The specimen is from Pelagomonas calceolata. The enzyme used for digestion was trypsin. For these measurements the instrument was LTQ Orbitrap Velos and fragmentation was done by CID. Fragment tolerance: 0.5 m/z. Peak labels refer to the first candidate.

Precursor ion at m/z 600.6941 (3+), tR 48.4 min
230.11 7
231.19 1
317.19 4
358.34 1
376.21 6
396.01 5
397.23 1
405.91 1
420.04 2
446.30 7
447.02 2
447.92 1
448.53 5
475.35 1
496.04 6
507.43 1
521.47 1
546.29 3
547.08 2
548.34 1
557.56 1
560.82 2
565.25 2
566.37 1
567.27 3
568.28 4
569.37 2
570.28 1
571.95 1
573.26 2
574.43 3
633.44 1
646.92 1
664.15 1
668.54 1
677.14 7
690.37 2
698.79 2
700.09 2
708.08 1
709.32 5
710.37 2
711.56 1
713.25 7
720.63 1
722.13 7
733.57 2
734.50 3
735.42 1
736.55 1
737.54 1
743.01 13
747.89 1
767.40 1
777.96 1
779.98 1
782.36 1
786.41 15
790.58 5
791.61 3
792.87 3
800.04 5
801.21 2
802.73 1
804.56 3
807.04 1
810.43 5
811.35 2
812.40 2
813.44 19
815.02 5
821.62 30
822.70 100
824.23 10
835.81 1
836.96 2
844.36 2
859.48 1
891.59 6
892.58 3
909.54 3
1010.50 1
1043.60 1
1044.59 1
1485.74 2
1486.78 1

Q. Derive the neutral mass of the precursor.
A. With 1.00728 as the proton mass, (m/z − 1.00728) × 3 = 1799.060 Da.

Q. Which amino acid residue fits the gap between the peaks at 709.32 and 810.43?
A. The spacing comes out at 101.11. That corresponds to threonine (T), residue mass 101.05.

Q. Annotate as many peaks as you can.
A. [(376.21, "y1"), (733.57, "y2"), (790.58, "y3"), (396.01, "y3²⁺"), (891.59, "y4"), (496.04, "y5²⁺"), (546.29, "y6²⁺"), (677.14, "y8²⁺"), (317.19, "b1"), (709.32, "b4"), (810.43, "b5"), (909.54, "b6"), (567.27, "a3"), (710.37, "b4 isotope"), (791.61, "y3 isotope"), (811.35, "b5 isotope"), (892.58, "y4 isotope")]

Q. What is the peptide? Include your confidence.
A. [+229.1629]-SMFNTVTGK[+229.1629]K[+229.1629]
Certainty: confident, 99%

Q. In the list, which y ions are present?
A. y1, y2, y3, y4, y5, y6 and y8.

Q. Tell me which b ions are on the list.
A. b1, b4, b5 and b6.